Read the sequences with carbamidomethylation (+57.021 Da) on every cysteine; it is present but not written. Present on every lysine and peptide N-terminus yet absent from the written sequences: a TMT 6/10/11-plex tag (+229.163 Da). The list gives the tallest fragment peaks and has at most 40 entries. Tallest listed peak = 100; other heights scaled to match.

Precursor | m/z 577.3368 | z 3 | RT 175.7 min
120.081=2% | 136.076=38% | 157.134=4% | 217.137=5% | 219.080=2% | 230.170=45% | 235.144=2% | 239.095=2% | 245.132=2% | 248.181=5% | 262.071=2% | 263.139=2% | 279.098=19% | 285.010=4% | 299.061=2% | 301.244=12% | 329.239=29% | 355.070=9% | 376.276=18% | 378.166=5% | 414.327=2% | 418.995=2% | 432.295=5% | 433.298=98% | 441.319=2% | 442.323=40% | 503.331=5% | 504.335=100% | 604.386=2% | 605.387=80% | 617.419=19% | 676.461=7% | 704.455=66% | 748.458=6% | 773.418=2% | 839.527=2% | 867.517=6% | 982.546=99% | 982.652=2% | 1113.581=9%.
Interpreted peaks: 136.076 = immonium Y, 217.137 = internal ML-CO, 230.170 = tag ion, 235.144 = internal YV-CO, 245.132 = internal ML, 263.139 = internal YV, 279.098 = internal YD, 301.244 = a1, 329.239 = b1, 376.276 = y1, 378.166 = internal VYD, 414.327 = a2, 433.298 = y2, 442.323 = b2, 504.335 = y3, 605.387 = b3, 617.419 = y4, 676.461 = a4, 704.455 = b4, 748.458 = y5, 839.527 = a5, 867.517 = b5, 982.546 = b6, 1113.581 = b7
Possible sequences:
#1 VLYVYDMLAGK [99%]
Matched intensity: 93%
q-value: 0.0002
Species: Homo sapiens
Residues whose order the peaks leave open: none

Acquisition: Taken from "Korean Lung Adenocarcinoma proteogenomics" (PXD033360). The sample originates from Homo sapiens. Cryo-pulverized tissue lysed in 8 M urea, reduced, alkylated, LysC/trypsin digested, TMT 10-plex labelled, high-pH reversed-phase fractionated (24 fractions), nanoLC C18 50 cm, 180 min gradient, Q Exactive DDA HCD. Experimental condition: material: lung tissue; clinical group: never-smoker lung adenocarcinoma without EGFR or ALK alteration; extract: tryptic peptides, high-pH reversed-phase fraction, global proteome; fraction: 4. The digest was prepared with trypsin. The instrument was Q Exactive, and the fragmentation method was HCD.